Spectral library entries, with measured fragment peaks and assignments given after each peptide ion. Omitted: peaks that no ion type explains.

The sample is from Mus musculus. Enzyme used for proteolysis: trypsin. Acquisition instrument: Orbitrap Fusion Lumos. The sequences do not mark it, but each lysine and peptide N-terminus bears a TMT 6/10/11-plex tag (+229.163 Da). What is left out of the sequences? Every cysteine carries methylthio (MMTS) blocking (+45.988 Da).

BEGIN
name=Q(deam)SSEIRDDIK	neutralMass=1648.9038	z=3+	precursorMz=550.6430
peak_mz RelativeIntensity ion
102.055 4 immonium E
230.170 47 whole tag
331.218 6 a_1
359.213 12 b_1
376.276 40 y_1
429.748 5 y_5-NH3(2+)
438.261 4 y_5(2+)
446.245 6 b_2
466.256 7 b_6(2+)
489.360 41 y_2
494.803 100 y_6(2+)
500.246 6 internal IRDD
523.769 17 b_7(2+)
533.277 16 b_3
544.638 7 prec-H2O(3+)
581.283 61 b_8(2+)
604.387 17 y_3
634.325 18 a_4
637.826 5 b_9(2+)
644.308 4 b_4-H2O
646.356 14 y_9(2+)
662.319 73 b_4
719.414 23 y_4
775.403 10 b_5
858.487 9 y_5-NH3
1144.533 4 b_8-NH3
END
Est. probability: 0.99

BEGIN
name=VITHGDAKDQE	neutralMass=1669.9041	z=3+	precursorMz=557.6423
peak_mz RelativeIntensity ion
110.071 69 immonium H
230.170 39 whole tag
258.108 7 y_2-H2O
259.092 5 y_2-NH3
301.243 9 a_1
310.114 4 internal HGD
329.238 22 b_1
331.713 10 b_4-H2O(2+)
340.718 28 b_4(2+)
369.228 20 b_5(2+)
426.742 65 b_6(2+)
442.322 38 b_2
462.261 11 b_7(2+)
473.291 5 internal KD
515.375 6 a_3
525.359 28 b_3-H2O
543.370 100 b_3
544.329 11 internal DAK
551.638 11 prec-H2O(3+)
551.968 23 prec-NH3(3+)
564.777 7 y_8(2+)
601.350 11 internal KDQ
640.889 9 b_8(2+)
652.433 6 a_4
659.355 9 internal DAKD
680.428 11 b_4
698.403 15 b_9(2+)
748.400 14 y_4
819.439 26 y_5
852.477 6 b_6
934.466 16 y_6
973.475 4 y_7-H2O
974.465 6 y_7-NH3
991.487 54 y_7
END
Est. probability: 0.99

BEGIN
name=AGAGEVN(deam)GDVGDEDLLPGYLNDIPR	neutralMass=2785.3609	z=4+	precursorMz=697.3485
peak_mz RelativeIntensity ion
102.055 4 immonium E
136.076 7 immonium Y
155.081 6 internal PG
173.055 5 internal N(deam)G
175.119 5 y_1
187.071 4 internal GE
201.123 4 internal EV-CO
215.102 8 internal VN(deam)
229.118 3 internal EV
230.170 9 whole tag
245.077 10 internal DE
255.145 3 y_2-NH3
272.124 4 internal VN(deam)G
272.172 15 y_2
288.082 10 internal N(deam)GD
301.207 4 b_1
302.098 3 internal GDE
318.145 8 internal PGY
358.161 3 internal EDL
358.228 3 b_2
360.104 5 internal DED
385.256 19 y_3
387.151 8 internal VN(deam)GD
401.167 3 internal GEVN(deam)
417.125 10 internal GDED
429.266 15 b_3
486.287 16 b_4
500.282 4 y_4
522.777 25 y_9(2+)
587.335 13 a_5
614.326 16 y_5
615.329 92 b_5
660.299 5 internal PGYLND
686.404 3 a_6
714.398 22 b_6
727.409 13 y_6
829.425 15 b_7
886.447 5 b_8
890.472 8 y_7
947.494 17 y_8
983.462 7 b_9-H2O
1001.472 45 b_9
1027.524 3 y_9-NH3
1044.546 100 y_9
1100.541 11 b_10
1157.630 6 y_10
1516.656 4 b_14
END
Est. probability: 0.99

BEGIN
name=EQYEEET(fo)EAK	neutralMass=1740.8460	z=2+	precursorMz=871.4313
peak_mz RelativeIntensity ion
230.170 100 whole tag
259.092 5 internal EE
331.218 30 a_1
359.212 66 b_1
376.275 48 y_1
447.312 61 y_2
459.277 10 a_2
487.271 45 b_2
558.344 7 y_3-H2O
576.355 28 y_3
622.339 14 a_3
650.334 22 b_3
687.385 6 y_4-H2O
705.397 26 y_4
751.382 12 a_4
779.377 36 b_4
816.427 4 y_5-H2O
834.439 24 y_5
862.425 46 prec-H2O(2+)
880.425 7 a_5
908.419 33 b_5
945.474 6 y_6-H2O
963.483 22 y_6
1009.465 8 a_6
1037.460 30 b_6
1092.525 19 y_7
1138.508 5 a_7
1166.503 42 b_7
1255.587 17 y_8
1267.550 8 a_8
1295.544 40 b_8
1365.632 5 y_9-H2O
1366.588 18 b_9
1383.641 16 y_9
END
Est. probability: 0.90